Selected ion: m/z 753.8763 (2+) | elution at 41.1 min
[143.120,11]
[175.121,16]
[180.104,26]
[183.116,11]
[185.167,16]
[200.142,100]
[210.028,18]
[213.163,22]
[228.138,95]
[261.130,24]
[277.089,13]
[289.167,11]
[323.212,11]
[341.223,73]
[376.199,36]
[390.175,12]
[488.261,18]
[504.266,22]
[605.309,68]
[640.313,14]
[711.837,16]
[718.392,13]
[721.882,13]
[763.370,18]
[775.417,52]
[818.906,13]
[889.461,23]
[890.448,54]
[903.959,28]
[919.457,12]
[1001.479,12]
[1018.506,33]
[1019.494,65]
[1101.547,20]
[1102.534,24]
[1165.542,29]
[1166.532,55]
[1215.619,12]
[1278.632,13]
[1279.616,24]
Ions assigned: 175.121 = y1 +R, 289.167 = y2 +N, 376.199 = y3 +S, 605.309 = y5 +TQ, 718.392 = y6 +I, 775.417 = y7 +G, 890.448 = y8 +N(+0.98), 1019.494 = y9 +E, 1166.532 = y10 +M(+15.99), 1279.616 = y11 +L, 640.313 = y11(2+), 228.138 = b2 +NL, 341.223 = b3 +L, 488.261 = b4 +M(+15.99), 1001.479 = y9-18, 1102.534 = y10-64, 1215.619 = y11-64, 323.212 = b3-18, 200.142 = a2, 261.130 = LM(+15.99) internal, 277.089 = M(+15.99)E internal, 390.175 = LM(+15.99)E internal
Ranking: {"NLLM(+15.99)EN(+0.98)GITQSNR": "98%"}
Molecular formula: C60H103N19O24S
Error: +15.7 ppm
Backbone bonds with an ion: 10 of 12
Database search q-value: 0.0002
From protein: Ethanolamine utilization protein EutQ (eutQ, A0A1D2KQP0)
Protein positions: 15-27
Precursor neutral mass: 1505.738 Da
Stretches of unproven order: N1-L2, T9-Q10

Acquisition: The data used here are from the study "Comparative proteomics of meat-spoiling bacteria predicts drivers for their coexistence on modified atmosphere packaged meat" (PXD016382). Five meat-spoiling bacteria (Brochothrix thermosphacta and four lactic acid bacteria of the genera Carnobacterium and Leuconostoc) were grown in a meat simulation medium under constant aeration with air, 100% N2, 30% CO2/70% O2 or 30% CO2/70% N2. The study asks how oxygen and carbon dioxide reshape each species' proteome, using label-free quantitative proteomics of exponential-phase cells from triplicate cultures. The digest was prepared with trypsin. Mass spectrometer: Q Exactive HF-X. Fragmentation method: HCD.